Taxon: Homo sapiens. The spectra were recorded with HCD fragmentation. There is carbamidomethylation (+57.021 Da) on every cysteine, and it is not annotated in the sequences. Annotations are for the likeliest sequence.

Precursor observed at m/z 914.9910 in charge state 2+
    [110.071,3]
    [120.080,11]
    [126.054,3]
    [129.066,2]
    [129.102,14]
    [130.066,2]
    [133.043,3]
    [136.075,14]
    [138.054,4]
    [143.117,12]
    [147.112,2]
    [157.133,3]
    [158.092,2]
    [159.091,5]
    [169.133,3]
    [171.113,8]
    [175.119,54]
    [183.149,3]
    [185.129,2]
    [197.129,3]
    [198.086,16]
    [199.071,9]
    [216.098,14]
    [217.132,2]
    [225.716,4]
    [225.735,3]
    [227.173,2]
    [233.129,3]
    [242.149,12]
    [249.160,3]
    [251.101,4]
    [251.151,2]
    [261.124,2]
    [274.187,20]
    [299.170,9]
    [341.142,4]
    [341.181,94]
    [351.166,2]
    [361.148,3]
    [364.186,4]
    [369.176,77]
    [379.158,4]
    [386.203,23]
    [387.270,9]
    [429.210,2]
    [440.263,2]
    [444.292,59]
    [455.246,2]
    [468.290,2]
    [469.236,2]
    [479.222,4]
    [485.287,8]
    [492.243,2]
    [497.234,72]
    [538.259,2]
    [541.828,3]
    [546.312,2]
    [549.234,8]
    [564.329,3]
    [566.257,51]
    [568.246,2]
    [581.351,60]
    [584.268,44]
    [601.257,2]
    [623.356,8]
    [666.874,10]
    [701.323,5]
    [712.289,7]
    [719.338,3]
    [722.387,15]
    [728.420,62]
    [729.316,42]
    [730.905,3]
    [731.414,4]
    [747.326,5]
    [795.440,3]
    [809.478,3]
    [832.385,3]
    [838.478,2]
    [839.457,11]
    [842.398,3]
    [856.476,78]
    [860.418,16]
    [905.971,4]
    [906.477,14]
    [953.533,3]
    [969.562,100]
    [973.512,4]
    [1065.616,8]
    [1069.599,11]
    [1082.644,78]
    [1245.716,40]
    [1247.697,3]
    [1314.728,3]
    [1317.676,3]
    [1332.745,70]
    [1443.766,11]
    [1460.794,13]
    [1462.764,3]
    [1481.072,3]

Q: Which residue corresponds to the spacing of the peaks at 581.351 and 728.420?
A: The interval measures 147.069 and matches phenylalanine (F), residue mass 147.068.

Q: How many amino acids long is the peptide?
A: Residues: 16.

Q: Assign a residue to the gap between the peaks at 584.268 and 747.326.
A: gap=163.058; residue=tyrosine (Y); residue mass=163.063

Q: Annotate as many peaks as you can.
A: y1 175.119, y2 274.187, y3 387.270, y4 444.292, y5 581.351, y6 728.420, y7 856.476, y8 969.562, y8 2+ 485.287, y9 1082.644, y9 2+ 541.828, y10 1245.716, y10 2+ 623.356, y11 1332.745, y11 2+ 666.874, y12 1460.794, y12 2+ 730.905, b2 199.071, b4 369.176, b5 497.234, b6 584.268, b7 747.326, b8 860.418, b9 973.512, y1-NH3 158.092, y5-NH3 564.329, y7-NH3 839.457, y9-NH3 1065.616, y11-H2O 1314.728, y12-NH3 1443.766, y12-NH3 2+ 722.387, b4-H2O 351.166, b5-H2O 479.222, b6-H2O 566.257, b7-H2O 729.316, b8-H2O 842.398, a4 341.181, a7 719.338, parent-H2O 2+ 905.971, parent-NH3 2+ 906.477, int. GL-CO 143.117, int. GL 171.113, int. QS-H2O 198.086, int. QS 216.098, int. LL 227.173, int. LQ 242.149, int. SY 251.101, int. GLQ 299.170, int. QSY-H2O 361.148, int. SYL 364.186, int. QSY 379.158, int. SGLQ 386.203, int. LQSY 492.243, imm. H 110.071, imm. F 120.080, imm. Y 136.075

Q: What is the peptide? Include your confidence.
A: (pyro)-QSGLQSYLLQFHGLVR, probability 99%

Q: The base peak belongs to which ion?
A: m/z 969.562 is assigned as y8, that is, the last 8 residues (LQFHGLVR), charge 1+.

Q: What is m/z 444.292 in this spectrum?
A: Assignment for m/z 444.292: y4, i.e. the last 4 residues (GLVR), charge 1+.

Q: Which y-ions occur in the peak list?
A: y1, y2, y3, y4, y5, y6, y7, y8, y9, y10, y11 and y12.